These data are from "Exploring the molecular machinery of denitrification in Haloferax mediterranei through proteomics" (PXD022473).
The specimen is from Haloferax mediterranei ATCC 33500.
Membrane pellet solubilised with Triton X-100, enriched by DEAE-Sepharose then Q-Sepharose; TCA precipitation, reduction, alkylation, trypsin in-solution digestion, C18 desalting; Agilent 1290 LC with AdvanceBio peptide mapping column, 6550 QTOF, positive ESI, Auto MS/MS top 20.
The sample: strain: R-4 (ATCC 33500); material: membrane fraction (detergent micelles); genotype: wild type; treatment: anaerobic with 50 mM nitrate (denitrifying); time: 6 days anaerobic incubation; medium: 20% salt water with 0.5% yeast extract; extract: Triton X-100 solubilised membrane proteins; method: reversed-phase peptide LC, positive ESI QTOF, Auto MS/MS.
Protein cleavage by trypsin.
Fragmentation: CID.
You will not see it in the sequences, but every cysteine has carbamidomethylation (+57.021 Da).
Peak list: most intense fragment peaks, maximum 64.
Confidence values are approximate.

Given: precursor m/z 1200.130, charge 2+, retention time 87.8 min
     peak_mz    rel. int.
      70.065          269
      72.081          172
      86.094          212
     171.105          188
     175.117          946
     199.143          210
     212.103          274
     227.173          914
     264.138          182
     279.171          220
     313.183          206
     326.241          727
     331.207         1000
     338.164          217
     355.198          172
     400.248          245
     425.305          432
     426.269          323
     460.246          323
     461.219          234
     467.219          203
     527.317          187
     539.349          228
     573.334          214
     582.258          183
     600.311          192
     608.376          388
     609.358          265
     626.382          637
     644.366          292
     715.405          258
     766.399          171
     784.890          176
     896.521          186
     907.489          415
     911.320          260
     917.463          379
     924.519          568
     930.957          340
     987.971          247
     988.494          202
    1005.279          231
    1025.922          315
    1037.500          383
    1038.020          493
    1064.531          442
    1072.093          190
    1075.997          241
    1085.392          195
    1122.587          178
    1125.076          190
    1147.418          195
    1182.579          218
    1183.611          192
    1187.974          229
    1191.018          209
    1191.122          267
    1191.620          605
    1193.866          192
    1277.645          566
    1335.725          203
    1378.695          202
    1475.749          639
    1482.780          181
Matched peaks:
y1	175.117
y3	331.207
y4	460.246
y5	573.334
y6	644.366
y7	715.405
y9	917.463
y10	1064.531
y13	1277.645
y14	1378.695
y15	1475.749
y19(2+)	930.957
y20(2+)	987.971
y21(2+)	1037.500
b2	227.173
b3	326.241
b4	425.305
b5	539.349
b6	626.382
b9	924.519
b11	1122.587
b14	1335.725
b15	1482.780
b6-H2O	608.376
b6-NH3	609.358
b9-NH3	907.489
parent-H2O(2+)	1191.122
parent-NH3(2+)	1191.620
internal VV	199.143
internal NP	212.103
internal VVN	313.183
internal LVVN	426.269
immonium P	70.065
immonium V	72.081
immonium L/I	86.094
Call: LLVVNSPSNPTGGVFSDAALEGVR 99%
PTMs: none
Elemental formula: C105H171N29O35
Theoretical neutral mass: 2398.2492 Da
Share of listed intensity explained: 69%
Protein match: Aminotransferase (avtA, I3R379)
Position in protein: 168-191
Observed mass: 2398.245 Da